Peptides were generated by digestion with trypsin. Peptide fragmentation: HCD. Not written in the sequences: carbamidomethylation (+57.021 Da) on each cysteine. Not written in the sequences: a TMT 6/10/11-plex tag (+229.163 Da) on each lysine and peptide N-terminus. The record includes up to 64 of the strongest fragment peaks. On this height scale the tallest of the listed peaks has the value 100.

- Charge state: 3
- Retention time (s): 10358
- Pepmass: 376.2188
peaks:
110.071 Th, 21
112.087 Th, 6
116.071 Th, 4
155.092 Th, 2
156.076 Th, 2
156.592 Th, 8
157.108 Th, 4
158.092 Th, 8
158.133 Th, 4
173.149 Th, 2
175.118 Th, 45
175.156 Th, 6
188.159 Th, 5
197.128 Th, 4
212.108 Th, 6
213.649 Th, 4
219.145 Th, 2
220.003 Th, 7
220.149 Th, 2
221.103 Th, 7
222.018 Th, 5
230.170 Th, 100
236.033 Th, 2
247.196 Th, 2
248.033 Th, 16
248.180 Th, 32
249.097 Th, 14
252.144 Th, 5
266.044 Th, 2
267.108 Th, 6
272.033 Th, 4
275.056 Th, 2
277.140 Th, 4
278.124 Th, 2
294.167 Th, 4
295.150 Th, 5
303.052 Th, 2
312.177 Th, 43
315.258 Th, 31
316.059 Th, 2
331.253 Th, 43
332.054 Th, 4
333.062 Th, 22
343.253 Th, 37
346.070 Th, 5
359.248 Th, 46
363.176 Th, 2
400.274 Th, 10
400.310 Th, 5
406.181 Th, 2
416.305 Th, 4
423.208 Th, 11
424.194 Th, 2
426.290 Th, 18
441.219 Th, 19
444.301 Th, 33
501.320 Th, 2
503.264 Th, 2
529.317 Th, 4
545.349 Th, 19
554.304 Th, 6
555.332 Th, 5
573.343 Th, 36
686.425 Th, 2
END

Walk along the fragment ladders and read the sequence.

The 3+ precursor ion, m/z 376.2188, has neutral mass 1125.635 Da.

In the y series, reading runs from the C-terminus and begins at water plus a proton (19.018):
y1 175.118: +156.100 = R
y2 312.177: +137.059 = H
y3 441.219: +129.042 = E
y4 554.304: +113.085 = L/I
MH+ minus the last y ion: 572.34 = a stretch of undetermined residues

Start at 1.007 (a proton) and follow the b series from the N-terminus:
b1 343.253: +342.246 = L/I with the terminal +229.16
b2 444.301: +101.048 = T
b3 573.343: +129.042 = E
b4 686.425: +113.082 = L/I
Step from the last b ion to MH+ less water: 422.21 = a stretch of undetermined residues

It matches ITELEHR, which is 1125.635 Da by calculation. The ladders do not distinguish L from I.

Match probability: 99%
Ions assigned:
* 110.071 = imm(H)
* 112.087 = imm(R-NH3)
* 156.592 = y2++
* 157.108 = y1-H2O
* 158.092 = y1-NH3
* 175.118 = y1
* 212.108 = y3-H2O++
* 230.170 = cleaved tag
* 249.097 = int. EH-H2O
* 267.108 = int. EH
* 294.167 = y2-H2O
* 295.150 = y2-NH3
* 312.177 = y2
* 315.258 = a1
* 343.253 = b1
* 416.305 = a2
* 423.208 = y3-H2O
* 424.194 = y3-NH3
* 426.290 = b2-H2O
* 441.219 = y3
* 444.301 = b2
* 545.349 = a3
* 554.304 = y4
* 555.332 = b3-H2O
* 573.343 = b3
* 686.425 = b4